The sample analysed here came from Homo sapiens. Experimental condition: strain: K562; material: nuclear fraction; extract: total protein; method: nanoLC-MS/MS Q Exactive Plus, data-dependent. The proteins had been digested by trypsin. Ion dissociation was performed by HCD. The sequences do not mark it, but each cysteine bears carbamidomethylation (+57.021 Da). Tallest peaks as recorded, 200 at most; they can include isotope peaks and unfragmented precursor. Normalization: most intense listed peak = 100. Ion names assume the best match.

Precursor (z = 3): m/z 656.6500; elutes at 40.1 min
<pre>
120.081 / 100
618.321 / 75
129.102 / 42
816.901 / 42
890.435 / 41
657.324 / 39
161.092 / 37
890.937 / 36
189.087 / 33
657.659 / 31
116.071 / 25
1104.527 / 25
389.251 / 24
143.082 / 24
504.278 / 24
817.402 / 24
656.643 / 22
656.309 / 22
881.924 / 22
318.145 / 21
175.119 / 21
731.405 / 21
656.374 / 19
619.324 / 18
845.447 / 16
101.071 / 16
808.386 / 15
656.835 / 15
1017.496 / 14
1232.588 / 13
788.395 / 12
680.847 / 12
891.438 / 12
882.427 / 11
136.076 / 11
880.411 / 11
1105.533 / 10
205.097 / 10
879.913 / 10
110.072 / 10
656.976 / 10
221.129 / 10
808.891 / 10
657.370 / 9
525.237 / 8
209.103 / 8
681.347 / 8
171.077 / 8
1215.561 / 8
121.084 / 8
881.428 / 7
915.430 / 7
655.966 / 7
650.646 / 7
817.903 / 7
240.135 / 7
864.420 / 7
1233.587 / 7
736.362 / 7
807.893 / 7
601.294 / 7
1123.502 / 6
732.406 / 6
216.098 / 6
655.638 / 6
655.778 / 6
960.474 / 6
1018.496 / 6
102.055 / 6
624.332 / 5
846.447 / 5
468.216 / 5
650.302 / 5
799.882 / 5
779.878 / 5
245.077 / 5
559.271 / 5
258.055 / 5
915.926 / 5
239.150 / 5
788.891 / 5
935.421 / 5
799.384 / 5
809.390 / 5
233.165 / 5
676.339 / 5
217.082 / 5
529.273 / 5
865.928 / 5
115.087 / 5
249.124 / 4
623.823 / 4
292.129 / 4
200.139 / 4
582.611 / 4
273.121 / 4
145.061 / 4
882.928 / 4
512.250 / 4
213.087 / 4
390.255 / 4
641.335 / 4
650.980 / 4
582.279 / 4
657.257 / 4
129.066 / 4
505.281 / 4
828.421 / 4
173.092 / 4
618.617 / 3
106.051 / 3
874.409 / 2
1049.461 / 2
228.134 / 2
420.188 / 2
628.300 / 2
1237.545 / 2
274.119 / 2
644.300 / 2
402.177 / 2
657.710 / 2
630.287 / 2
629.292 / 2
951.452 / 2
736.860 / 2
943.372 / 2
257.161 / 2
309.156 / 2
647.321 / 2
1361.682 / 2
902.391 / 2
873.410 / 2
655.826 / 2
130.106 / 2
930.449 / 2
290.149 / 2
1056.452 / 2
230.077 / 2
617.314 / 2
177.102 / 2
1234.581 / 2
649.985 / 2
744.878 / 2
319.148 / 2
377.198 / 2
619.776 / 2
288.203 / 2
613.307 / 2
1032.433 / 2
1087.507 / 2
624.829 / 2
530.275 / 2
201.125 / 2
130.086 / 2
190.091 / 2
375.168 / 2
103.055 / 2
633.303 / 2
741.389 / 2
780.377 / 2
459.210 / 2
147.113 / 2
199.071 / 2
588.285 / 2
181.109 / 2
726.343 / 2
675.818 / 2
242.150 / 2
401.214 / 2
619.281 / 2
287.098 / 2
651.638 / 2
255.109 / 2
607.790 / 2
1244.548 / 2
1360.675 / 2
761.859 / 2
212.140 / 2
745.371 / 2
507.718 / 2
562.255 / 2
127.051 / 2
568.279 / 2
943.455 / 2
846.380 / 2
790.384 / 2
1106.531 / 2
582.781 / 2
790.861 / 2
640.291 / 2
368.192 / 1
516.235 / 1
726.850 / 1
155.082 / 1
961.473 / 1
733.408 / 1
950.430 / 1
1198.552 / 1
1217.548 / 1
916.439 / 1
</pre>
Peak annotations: 120.081 = imm(F), 618.321 = y5+, 816.901 = y15++, 890.435 = y16++, 161.092 = a2+, 890.937 = y16++ 13C, 189.087 = b2+, 1104.527 = y10+, 389.251 = y3+, 504.278 = y4+, 817.402 = y15++ 13C, 881.924 = y16-NH3++, 318.145 = b3-H2O+, 175.119 = y1+, 731.405 = y6+, 619.324 = y5+ 13C, 845.447 = y7+, 101.071 = imm(Q), 808.386 = y15-NH3++, 1017.496 = y9+, 1232.588 = y11+, 788.395 = y14++, 680.847 = y12++, 891.438 = y16++ 13C2, 882.427 = y16-NH3++ 13C, 1105.533 = y10+ 13C, 205.097 = FG internal, 221.129 = TF-CO internal, 808.891 = y15-NH3++ 13C, 681.347 = y12++ 13C, 171.077 = b2-H2O+, 1215.561 = y11-NH3+, 121.084 = imm(F) 13C, 881.428 = y16-H2O++, 650.646 = parent-H2O+++, 817.903 = y15++ 13C2, 864.420 = b8+, 1233.587 = y11+ 13C, 736.362 = b7+, 807.893 = y15-H2O++, 601.294 = y5-NH3+, 1123.502 = b11+, 732.406 = y6+ 13C, 216.098 = SQ internal, 960.474 = y8+, 1018.496 = y9+ 13C, 846.447 = y7+ 13C, 779.878 = y14-NH3++, 788.891 = y14++ 13C, 809.390 = y15-NH3++ 13C2, 217.082 = DT internal, 249.124 = TF internal, 292.129 = FGS internal, 200.139 = NL-CO internal, 273.121 = GSQ internal, 145.061 = GS internal, 882.928 = y16-NH3++ 13C2, 390.255 = y3+ 13C, 650.980 = parent-H2O+++ 13C, 505.281 = y4+ 13C, 828.421 = y7-NH3+, 228.134 = NL internal, 420.188 = FGSQ internal, 1237.545 = b12+, 274.119 = FGS-H2O internal, 951.452 = b9+, 257.161 = QK internal, 1361.682 = y12+ 13C, 230.077 = DN internal, 177.102 = FG-CO internal, 1234.581 = y11+ 13C2, 744.878 = y13++, 319.148 = b3-H2O+ 13C, 288.203 = y2+, 1087.507 = y10-NH3+, 190.091 = b2+ 13C, 375.168 = b4-H2O+, 780.377 = y14-NH3++ 13C, 199.071 = DT-H2O internal, 675.818 = b13++, 401.214 = GSQK internal, 619.281 = b12++, 287.098 = GDN internal, 255.109 = GSQ-H2O internal, 607.790 = y11-H2O++, 1360.675 = y12+, 562.255 = b11++, 127.051 = GS-H2O internal, 943.455 = y8-NH3+, 1106.531 = y10+ 13C2, 961.473 = y8+ 13C, 733.408 = y6+ 13C2
Best match: STFGSQKQSGDNLNDTLR (confidence 0.99)
Modifications: none; Monoisotopic mass: 1966.9344 Da; Error: -3.2 ppm; Matched intensity: 62%; Backbone bonds with an ion: 16 of 17; Protein match: Zinc finger protein 106 (ZNF106, Q9H2Y7); Protein's organism: Homo sapiens; Observed mass: 1966.928 Da; Order not shown by the fragments: S1-T2